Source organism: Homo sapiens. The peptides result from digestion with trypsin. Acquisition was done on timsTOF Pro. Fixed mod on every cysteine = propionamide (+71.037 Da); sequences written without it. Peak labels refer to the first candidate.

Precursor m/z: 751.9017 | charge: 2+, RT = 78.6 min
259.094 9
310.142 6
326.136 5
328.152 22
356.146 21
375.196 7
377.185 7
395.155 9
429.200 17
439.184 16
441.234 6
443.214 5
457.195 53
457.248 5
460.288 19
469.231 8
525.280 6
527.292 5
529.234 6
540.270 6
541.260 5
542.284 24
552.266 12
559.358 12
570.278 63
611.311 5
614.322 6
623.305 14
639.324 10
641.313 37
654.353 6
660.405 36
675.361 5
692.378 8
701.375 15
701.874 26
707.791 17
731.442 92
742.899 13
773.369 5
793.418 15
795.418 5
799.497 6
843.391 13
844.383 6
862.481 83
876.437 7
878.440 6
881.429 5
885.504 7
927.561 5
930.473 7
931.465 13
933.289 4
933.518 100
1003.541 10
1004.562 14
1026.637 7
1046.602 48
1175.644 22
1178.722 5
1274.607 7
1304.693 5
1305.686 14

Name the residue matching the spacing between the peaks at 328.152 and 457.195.
The step is 129.043; glutamate (E) has residue mass 129.043 and matches it.

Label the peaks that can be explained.
y4 (460.288), y5 +V (559.358), y6 +T (660.405), y7 +A (731.442), y8 +M (862.481), y9 +A (933.518), y10 +I (1046.602), y11 +E (1175.644), y12 +E (1304.693), y13^2 +P (701.375), b3 +TPE (328.152), b4 +E (457.195), b5 +I (570.278), b6 +A (641.313), b8 +MA (843.391), b3-H2O (310.142), b4-H2O (439.184), b5-H2O (552.266), b6-H2O (623.305), a4 (429.200), a5 (542.284), prec-H2O^2 (742.899), int(EE) (259.094), int(PEE) (356.146), int(EEIA) (443.214), int(PEEI) (469.231), int(PEEIA) (540.270)

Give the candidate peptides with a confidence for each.
TPEEIAMATVTALR
Certainty: 0.99

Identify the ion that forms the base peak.
The peak at m/z 933.518 is y9: the last 9 residues (AMATVTALR), charge 1+.

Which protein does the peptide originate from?
Fructose-bisphosphate aldolase C (ALDOC, P09972), residues 245 to 258.

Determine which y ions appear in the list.
y4, y5, y6, y7, y8, y9, y10, y11, y12 and y13.

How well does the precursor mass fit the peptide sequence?
A theoretical m/z of 751.8978 puts the error at +5.2 ppm.